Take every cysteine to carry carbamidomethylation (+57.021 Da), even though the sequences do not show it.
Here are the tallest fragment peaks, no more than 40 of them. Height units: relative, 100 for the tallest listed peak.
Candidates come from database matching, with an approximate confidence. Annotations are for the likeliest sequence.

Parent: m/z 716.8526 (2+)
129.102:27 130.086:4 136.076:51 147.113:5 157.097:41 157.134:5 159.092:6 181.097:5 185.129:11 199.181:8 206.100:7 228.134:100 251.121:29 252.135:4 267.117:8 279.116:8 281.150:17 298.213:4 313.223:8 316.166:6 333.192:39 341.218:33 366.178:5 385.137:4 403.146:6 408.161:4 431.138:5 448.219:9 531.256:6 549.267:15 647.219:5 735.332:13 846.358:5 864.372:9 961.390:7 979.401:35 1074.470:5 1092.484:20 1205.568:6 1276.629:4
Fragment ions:
  147.113 y1 +K
  333.192 y2 +W
  448.219 y3 +D
  549.267 y4 +T
  735.332 y6 +GE
  864.372 y7 +E
  979.401 y8 +D
  1092.484 y9 +I
  1205.568 y10 +L
  157.097 b1 +[+43.0058]-L
  228.134 b2 +A
  341.218 b3 +L
  130.086 y1-NH3
  316.166 y2-NH3
  531.256 y4-H2O
  846.358 y7-H2O
  961.390 y8-H2O
  1074.470 y9-H2O
  129.102 a1
  313.223 a3
  157.134 internal AL-CO
  185.129 internal AL
  298.213 internal ALI
  403.146 internal GETD
  431.138 internal DEGE
  159.092 immonium W
Possible identities:
- [+43.0058]-LALIDEGETDWK (confidence 99%)
Calculated mass: 1431.6882 Da
Precursor error: +1.7 ppm
Matched intensity: 73%
Backbone bonds with an ion: 10 of 11
Protein: Inorganic pyrophosphatase 2, mitochondrial (PPA2, Q9H2U2)
Neutral mass: 1431.691 Da
Order not shown by the fragments: G7-E8

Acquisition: Species of origin: Homo sapiens. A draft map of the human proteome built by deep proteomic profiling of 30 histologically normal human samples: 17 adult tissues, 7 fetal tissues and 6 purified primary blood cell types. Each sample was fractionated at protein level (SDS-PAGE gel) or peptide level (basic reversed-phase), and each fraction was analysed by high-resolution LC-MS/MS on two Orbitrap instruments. Dissociation method: HCD.